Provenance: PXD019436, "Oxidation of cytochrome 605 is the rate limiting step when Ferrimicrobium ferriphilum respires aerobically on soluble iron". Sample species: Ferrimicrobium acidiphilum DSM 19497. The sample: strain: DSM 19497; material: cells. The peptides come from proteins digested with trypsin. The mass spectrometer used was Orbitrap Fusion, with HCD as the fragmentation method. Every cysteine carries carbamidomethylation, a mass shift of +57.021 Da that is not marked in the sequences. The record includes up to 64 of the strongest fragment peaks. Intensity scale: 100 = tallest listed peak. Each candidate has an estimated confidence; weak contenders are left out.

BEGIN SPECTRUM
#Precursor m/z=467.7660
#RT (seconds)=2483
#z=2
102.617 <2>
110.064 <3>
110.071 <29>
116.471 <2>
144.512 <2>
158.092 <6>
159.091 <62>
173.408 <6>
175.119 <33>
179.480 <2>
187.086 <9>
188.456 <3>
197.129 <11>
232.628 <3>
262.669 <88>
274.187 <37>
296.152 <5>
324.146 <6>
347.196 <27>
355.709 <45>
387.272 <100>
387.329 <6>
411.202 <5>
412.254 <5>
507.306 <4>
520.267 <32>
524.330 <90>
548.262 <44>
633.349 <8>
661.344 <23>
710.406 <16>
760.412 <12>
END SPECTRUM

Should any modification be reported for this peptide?
Yes, it is modified: cyclisation to pyroglutamate on the N-terminus.

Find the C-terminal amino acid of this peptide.
It is arginine (R).

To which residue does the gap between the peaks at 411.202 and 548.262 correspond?
The spacing of 137.060 matches histidine (H), whose residue mass is 137.059.

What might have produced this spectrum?
[Gln->pyro-Glu]-QLWHLVR 99%

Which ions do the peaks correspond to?
- 175.119: y1
- 274.187: y2
- 387.272: y3
- 524.330: y4
- 262.669: y4^2
- 710.406: y5
- 355.709: y5^2
- 412.254: y6^2
- 411.202: b3
- 548.262: b4
- 661.344: b5
- 760.412: b6
- 158.092: y1-NH3
- 507.306: y4-NH3
- 347.196: y5-NH3^2
- 197.129: a2
- 520.267: a4
- 633.349: a5
- 296.152: WH-CO internal
- 324.146: WH internal
- 110.071: immonium H
- 159.091: immonium W

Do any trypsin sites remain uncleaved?
Missed cleavages: none.

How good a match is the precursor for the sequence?
The error is -1.1 ppm relative to the theoretical m/z of 467.7665.

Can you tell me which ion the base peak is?
Peak at m/z 387.272, assigned y3: the last 3 residues (LVR), charge 1+.